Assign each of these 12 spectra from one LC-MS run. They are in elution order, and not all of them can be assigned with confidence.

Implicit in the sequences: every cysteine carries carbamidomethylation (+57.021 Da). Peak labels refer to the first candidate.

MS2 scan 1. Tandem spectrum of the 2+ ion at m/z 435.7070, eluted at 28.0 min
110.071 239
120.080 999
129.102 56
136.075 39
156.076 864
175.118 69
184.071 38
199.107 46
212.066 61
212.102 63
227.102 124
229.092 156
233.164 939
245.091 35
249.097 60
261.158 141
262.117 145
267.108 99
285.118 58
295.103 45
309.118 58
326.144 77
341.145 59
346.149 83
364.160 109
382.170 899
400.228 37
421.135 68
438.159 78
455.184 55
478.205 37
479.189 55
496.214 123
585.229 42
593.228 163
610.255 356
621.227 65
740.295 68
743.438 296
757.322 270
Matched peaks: 110.071: imm(H), 120.080: imm(F), 156.076: y1, 199.107: PE-CO internal, 212.102: NP internal, 227.102: PE internal, 229.092: NN internal, 233.164: a2, 261.158: b2, 262.117: FN internal, 267.108: y2-H2O, 285.118: y2, 326.144: NNP internal, 341.145: NPE internal, 364.160: y3-H2O, 382.170: y3, 455.184: NNPE internal, 478.205: y4-H2O, 479.189: y4-NH3, 496.214: y4, 593.228: y5-NH3, 610.255: y5, 740.295: y6-NH3, 757.322: y6
Peptide call: IFNNPEH (confidence 99%)
Mods: none; Elemental formula: C39H55N11O12; Matched intensity: 84%; Bonds covered: 6 of 6; Precursor neutral mass: 869.399 Da; Residues whose order the peaks leave open: none

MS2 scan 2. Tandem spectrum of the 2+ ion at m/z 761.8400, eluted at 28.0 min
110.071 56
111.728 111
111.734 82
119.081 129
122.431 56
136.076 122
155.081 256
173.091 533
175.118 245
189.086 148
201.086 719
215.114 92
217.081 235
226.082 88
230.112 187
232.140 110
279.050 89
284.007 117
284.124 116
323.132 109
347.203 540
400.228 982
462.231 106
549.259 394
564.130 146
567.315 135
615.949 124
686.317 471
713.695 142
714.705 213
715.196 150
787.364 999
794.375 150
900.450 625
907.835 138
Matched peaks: 110.071: imm(H), 136.076: imm(Y), 155.081: TA-H2O internal, 173.091: TA internal, 175.118: y1, 189.086: a2, 217.081: b2, 347.203: y3, 462.231: y4, 549.259: y5, 686.317: y6, 787.364: y7, 900.450: y8
Peptide call: SEENYLTHSDTAR (confidence 99%)
Mods: none; Elemental formula: C62H95N19O26; Matched intensity: 53%; Bonds covered: 8 of 12; Precursor neutral mass: 1521.665 Da; Residues whose order the peaks leave open: S1-E2, E3-Y5, T11-A12

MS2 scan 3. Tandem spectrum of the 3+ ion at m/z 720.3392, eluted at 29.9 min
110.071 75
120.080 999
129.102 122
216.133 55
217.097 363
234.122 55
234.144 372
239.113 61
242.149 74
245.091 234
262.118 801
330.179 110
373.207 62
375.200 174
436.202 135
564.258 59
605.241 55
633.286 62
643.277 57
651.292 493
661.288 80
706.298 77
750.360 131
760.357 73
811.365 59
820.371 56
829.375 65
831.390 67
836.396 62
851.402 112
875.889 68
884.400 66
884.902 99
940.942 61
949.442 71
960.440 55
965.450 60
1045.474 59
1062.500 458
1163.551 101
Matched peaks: 110.071: imm(H), 120.080: imm(F), 129.102: y1-H2O, 216.133: y2-H2O, 234.122: a2, 234.144: y2, 239.113: HT internal, 242.149: LQ internal, 245.091: b2-NH3, 262.118: b2, 375.200: b3, 436.202: y4, 564.258: y5, 633.286: y6-H2O, 651.292: y6, 750.360: y7, 820.371: y15-NH3^2, 851.402: y8, 884.400: y16-NH3^2, 884.902: y16-NH3^2 iso1, 940.942: y17-NH3^2, 949.442: y17^2, 965.450: y9, 1045.474: y10-NH3, 1062.500: y10, 1163.551: y11
Peptide call: FNLQNNQHTPNTVSQSDSK (confidence 99%)
Mods: none; Elemental formula: C89H139N29O34; Matched intensity: 80%; Bonds covered: 11 of 18; Precursor neutral mass: 2157.996 Da; Residues whose order the peaks leave open: F1-N2, Q4-H8, S16-D17, S18-K19

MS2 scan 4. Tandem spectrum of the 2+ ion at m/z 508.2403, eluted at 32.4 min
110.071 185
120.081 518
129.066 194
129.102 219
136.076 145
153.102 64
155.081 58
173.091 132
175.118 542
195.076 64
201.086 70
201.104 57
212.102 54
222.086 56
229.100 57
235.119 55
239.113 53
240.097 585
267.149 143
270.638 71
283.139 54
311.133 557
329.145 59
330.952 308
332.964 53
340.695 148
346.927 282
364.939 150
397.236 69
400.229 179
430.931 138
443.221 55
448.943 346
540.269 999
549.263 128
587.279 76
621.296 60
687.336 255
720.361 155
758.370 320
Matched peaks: 110.071: imm(H), 120.081: imm(F), 175.118: y1, 201.104: PM-CO internal, 229.100: PM internal, 240.097: b2-H2O, 270.638: y4^2, 311.133: b3-H2O, 329.145: b3, 443.221: y3, 540.269: y4, 687.336: y5, 758.370: y6
Peptide call: Q[+0.9840]QAFPMHR (confidence 60%); or QQ[+0.9840]AFPMHR (confidence 40%)
The peaks do not settle the modification site.
Precursor neutral mass: 1014.466 Da

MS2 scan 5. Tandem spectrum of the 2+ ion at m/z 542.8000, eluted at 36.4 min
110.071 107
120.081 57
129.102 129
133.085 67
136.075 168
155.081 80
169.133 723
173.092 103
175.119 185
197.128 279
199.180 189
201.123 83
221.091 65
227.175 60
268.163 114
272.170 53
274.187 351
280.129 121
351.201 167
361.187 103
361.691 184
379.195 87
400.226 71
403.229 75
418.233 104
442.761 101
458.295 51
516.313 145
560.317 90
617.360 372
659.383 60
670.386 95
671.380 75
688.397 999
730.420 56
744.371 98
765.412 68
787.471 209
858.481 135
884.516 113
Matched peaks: 169.133: PV-CO internal, 173.092: a2, 175.119: y1, 197.128: PV internal, 268.163: APV internal, 274.187: y2, 280.129: b3-H2O, 379.195: b4-H2O, 403.229: y3, 442.761: y8^2, 516.313: y4, 617.360: y5, 670.386: y6-H2O, 688.397: y6, 787.471: y7, 884.516: y8
Peptide call: EAPVATLEVR (confidence 99%)
Mods: none; Elemental formula: C47H81N13O16; Matched intensity: 64%; Bonds covered: 8 of 9; Precursor neutral mass: 1083.585 Da; Residues whose order the peaks leave open: E1-A2
Probably co-isolated: VEGAAVLQGSR/2 at m/z 543.80, with 560.317: y5, 659.383: y6, 730.420: y7, 858.481: y9

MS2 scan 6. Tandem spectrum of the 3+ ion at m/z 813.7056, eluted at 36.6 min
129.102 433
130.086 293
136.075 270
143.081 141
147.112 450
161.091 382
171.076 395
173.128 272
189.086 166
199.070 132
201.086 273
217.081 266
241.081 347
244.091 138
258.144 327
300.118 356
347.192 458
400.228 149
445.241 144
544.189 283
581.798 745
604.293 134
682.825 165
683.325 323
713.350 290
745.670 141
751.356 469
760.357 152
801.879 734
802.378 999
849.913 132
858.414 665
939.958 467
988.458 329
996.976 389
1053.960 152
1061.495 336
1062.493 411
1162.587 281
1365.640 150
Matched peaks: 136.075: imm(Y), 161.091: a2, 171.076: b2-H2O, 189.086: b2, 199.070: SE-H2O internal, 217.081: SE internal, 244.091: EN internal, 300.118: b3-H2O, 544.189: b5-NH3, 581.798: y10^2, 682.825: y12^2, 751.356: y13^2, 801.879: y14^2, 802.378: y14^2 iso1, 849.913: y15-NH3^2, 858.414: y15^2, 939.958: y16^2, 988.458: y17-NH3^2, 996.976: y17^2, 1061.495: y18^2, 1162.587: y10
Peptide call: TSEENYLTHSDTARIQQAFPM (confidence 90%)
Mods: none; Elemental formula: C104H159N29O37S; Matched intensity: 62%; Bonds covered: 9 of 20; Precursor neutral mass: 2438.095 Da; Residues whose order the peaks leave open: T1-S2, S10-D11, T12-M21

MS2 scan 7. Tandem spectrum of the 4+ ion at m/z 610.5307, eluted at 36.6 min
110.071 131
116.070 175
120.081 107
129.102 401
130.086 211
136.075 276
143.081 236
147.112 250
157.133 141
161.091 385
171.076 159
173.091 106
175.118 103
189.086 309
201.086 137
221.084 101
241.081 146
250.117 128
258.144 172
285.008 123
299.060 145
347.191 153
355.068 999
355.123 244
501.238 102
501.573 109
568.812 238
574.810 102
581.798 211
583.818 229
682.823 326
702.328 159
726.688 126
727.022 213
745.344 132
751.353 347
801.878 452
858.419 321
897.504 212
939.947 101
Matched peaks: 110.071: imm(H), 120.081: imm(F), 136.075: imm(Y), 161.091: a2, 171.076: b2-H2O, 189.086: b2, 501.238: y13^3, 501.573: y13^3 iso1, 581.798: y10^2, 682.823: y12^2, 751.353: y13^2, 801.878: y14^2, 858.419: y15^2, 939.947: y16^2
Peptide call: TSEENYLTHSDTARIQQAFPM (confidence 90%)
Mods: none; Elemental formula: C104H159N29O37S; Matched intensity: 38%; Bonds covered: 7 of 20; Precursor neutral mass: 2438.094 Da; Residues whose order the peaks leave open: T1-S2, E3-N5, S10-D11, T12-M21

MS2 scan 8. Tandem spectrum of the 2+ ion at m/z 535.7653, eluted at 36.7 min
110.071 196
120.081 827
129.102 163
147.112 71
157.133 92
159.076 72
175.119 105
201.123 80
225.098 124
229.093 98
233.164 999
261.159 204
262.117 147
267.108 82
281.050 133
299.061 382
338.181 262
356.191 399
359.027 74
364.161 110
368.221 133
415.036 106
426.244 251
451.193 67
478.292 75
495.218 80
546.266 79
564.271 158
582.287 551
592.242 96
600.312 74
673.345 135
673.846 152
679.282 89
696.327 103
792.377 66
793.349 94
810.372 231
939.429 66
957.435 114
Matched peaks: 110.071: imm(H), 120.081: imm(F), 201.123: y2-H2O, 225.098: HS internal, 229.093: NN internal, 233.164: a2, 261.159: b2, 262.117: FN internal, 267.108: EH internal, 338.181: y3-H2O, 356.191: y3, 364.161: PEH internal, 451.193: PEHS internal, 564.271: y5-H2O, 582.287: y5, 696.327: y6, 793.349: y7-NH3, 810.372: y7, 939.429: b8, 957.435: y8
Peptide call: IFNNPEHSL (confidence 99%)
Mods: none; Elemental formula: C48H71N13O15; Matched intensity: 67%; Bonds covered: 6 of 8; Precursor neutral mass: 1069.516 Da; Residues whose order the peaks leave open: P5-E6, H7-S8

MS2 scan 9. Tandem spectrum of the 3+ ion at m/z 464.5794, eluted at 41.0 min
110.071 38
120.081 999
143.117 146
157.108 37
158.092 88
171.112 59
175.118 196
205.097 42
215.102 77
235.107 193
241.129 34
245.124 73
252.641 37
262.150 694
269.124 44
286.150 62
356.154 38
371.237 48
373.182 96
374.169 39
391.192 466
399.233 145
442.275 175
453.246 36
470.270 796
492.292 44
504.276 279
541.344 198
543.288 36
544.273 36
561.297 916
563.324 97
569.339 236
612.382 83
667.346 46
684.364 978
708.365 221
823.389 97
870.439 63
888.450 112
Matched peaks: 120.081: imm(F), 143.117: AV-CO internal, 157.108: y1-H2O, 158.092: y1-NH3, 171.112: AV internal, 175.118: y1, 205.097: FG internal, 215.102: VD internal, 245.124: y2-NH3, 252.641: y4^2, 262.150: y2, 269.124: b2-NH3, 286.150: b2, 371.237: a3, 373.182: y3-H2O, 374.169: y3-NH3, 391.192: y3, 399.233: b3, 442.275: a4, 453.246: b4-NH3, 470.270: b4, 504.276: y4, 541.344: a5, 543.288: y5-H2O, 544.273: y5-NH3, 561.297: y5, 569.339: b5, 684.364: b6, 708.365: y6, 823.389: y7, 870.439: b8-H2O, 888.450: b8
Peptide call: REIAVDFGLESR (confidence 99%)
Mods: none; Elemental formula: C60H98N18O20; Matched intensity: 93%; Bonds covered: 10 of 11; Precursor neutral mass: 1390.716 Da; Residues whose order the peaks leave open: R1-E2

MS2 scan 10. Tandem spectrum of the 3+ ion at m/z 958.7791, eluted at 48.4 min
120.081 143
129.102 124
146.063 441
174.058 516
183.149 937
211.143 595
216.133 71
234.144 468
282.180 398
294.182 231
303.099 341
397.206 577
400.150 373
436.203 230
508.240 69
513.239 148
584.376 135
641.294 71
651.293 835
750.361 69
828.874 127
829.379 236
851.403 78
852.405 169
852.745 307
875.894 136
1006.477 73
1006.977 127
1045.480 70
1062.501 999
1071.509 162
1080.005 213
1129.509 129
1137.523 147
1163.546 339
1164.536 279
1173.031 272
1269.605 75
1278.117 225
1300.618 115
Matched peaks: 120.081: imm(F), 129.102: y1-H2O, 183.149: PL-CO internal, 211.143: PL internal, 216.133: y2-H2O, 234.144: y2, 282.180: PLA internal, 397.206: PLAD internal, 436.203: y4, 651.293: y6, 750.361: y7, 828.874: y15^2, 829.379: y15^2 iso1, 851.403: y8, 852.405: y23^3, 852.745: y23^3 iso1, 1006.477: y18^2, 1006.977: y18^2 iso1, 1045.480: y10-NH3, 1062.501: y10, 1071.509: y19-NH3^2, 1080.005: y19^2, 1137.523: y20^2, 1163.546: y11, 1164.536: y21-NH3^2, 1173.031: y21^2, 1269.605: y23-NH3^2, 1278.117: y23^2, 1300.618: y12
Peptide call: [+43.0058]-M[+15.9949]EPLADFNLQNNQHTPNTVSQSDSK (confidence 90%)
Mods: carbamylation on the N-terminus and oxidation on M1; Elemental formula: C118H184N36O46S; Matched intensity: 77%; Bonds covered: 14 of 24; Precursor neutral mass: 2873.315 Da; Residues whose order the peaks leave open: M1-E2, P3-L4, N8-Q10, N11-Q13, P16-N17, S20-Q21, S22-D23, S24-K25

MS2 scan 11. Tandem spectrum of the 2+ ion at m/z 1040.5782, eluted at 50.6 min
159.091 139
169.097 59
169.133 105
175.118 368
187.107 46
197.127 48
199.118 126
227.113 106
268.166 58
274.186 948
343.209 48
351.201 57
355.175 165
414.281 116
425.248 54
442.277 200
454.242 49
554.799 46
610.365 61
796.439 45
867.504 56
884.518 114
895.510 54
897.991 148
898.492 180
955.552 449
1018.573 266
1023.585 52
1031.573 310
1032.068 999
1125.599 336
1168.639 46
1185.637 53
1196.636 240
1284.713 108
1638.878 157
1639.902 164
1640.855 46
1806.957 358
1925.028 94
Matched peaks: 159.091: imm(W), 169.097: PA internal, 169.133: VP-CO internal, 175.118: y1, 187.107: SV internal, 197.127: VP internal, 227.113: b2-NH3, 268.166: VPA internal, 274.186: y2, 343.209: b3, 355.175: PAW internal, 414.281: a4, 425.248: b4-NH3, 442.277: b4, 454.242: VPAW internal, 610.365: b6, 796.439: b7, 884.518: y8, 895.510: b8, 955.552: y9, 1031.573: precursor-H2O^2, 1032.068: precursor-NH3^2, 1125.599: b10, 1168.639: a11, 1185.637: y11, 1196.636: b11, 1284.713: y12, 1638.878: y15, 1806.957: b17
Peptide call: RSVVPAWVTEAPVATLEVR (confidence 99%)
Mods: none; Elemental formula: C94H154N26O27; Matched intensity: 83%; Bonds covered: 9 of 18; Precursor neutral mass: 2079.142 Da; Residues whose order the peaks leave open: R1-V3, P5-A6, T9-E10, P12-E17

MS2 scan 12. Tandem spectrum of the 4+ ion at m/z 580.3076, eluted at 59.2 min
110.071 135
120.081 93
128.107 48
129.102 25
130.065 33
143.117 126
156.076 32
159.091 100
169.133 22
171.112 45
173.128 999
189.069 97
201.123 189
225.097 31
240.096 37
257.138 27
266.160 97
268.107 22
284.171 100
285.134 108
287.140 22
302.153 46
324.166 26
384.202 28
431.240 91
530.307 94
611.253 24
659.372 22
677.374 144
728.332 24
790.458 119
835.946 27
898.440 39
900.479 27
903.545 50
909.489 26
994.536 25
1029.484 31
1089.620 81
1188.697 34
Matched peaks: 110.071: imm(H), 120.081: imm(F), 129.102: y1-H2O, 143.117: GL-CO internal, 159.091: imm(W), 171.112: GL internal, 173.128: a2, 189.069: MG internal, 201.123: b2, 225.097: SH internal, 257.138: FH-CO internal, 266.160: y2-H2O, 284.171: y2, 285.134: FH internal, 302.153: LMG internal, 324.166: SHV internal, 384.202: VFH internal, 431.240: y3, 530.307: y4, 677.374: y5, 790.458: y6, 835.946: y13-NH3^2, 903.545: y7, 1089.620: y8, 1188.697: y9
Peptide call: SLMGLEQFSHVWILFVFHK (confidence 99%)
Mods: none; Elemental formula: C113H164N26O25S; Matched intensity: 87%; Bonds covered: 9 of 18; Precursor neutral mass: 2317.201 Da; Residues whose order the peaks leave open: S1-L2, M3-H10, H18-K19

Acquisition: Sample species: Homo sapiens. The technique used to fragment the peptides was HCD.